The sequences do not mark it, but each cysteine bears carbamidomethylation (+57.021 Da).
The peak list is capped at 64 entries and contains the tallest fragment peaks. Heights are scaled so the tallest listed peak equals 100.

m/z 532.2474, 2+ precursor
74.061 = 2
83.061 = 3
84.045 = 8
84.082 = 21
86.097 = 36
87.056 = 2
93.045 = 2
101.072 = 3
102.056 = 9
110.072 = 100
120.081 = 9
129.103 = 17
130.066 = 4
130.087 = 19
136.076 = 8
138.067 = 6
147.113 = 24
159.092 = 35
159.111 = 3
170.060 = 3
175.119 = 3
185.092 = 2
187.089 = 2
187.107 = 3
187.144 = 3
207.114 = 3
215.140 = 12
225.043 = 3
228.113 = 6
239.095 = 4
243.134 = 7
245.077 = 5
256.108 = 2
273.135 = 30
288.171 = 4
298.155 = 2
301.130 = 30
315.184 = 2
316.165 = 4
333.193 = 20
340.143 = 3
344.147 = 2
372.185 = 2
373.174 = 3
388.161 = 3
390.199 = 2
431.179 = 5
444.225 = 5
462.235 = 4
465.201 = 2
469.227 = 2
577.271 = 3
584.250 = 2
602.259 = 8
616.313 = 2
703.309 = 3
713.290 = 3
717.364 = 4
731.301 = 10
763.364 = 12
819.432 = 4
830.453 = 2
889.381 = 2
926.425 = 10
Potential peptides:
- HYSVDEWK | 99%
Formula: C49H66N12O15
Monoisotopic mass: 1062.4771 Da
Matched intensity: 72%
Order not shown by the fragments: V4-D5
Identified fragments: 147.113: y(1), 333.193: y(2), 462.235: y(3), 763.364: y(6), 926.425: y(7), 301.130: b(2), 388.161: b(3), 602.259: b(5), 731.301: b(6), 129.103: y(1)-H2O, 130.087: y(1)-NH3, 315.184: y(2)-H2O, 316.165: y(2)-NH3, 444.225: y(3)-H2O, 584.250: b(5)-H2O, 713.290: b(6)-H2O, 273.135: a(2), 703.309: a(6), 187.107: internal SV, 245.077: internal DE, 344.147: internal VDE, 431.179: internal SVDE, 465.201: internal YSVD, 84.045: imm. E-H2O, 84.082: imm. K-NH3, 102.056: imm. E, 110.072: imm. H, 136.076: imm. Y, 159.092: imm. W

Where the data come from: The runs appear to be proteomic (1 µg total) injections of what may be sand samples, possibly extracted with acetic acid. They fall into two groups (e1 and e2) with three runs each. Digestion protease: trypsin. Precursor fragmentation: HCD.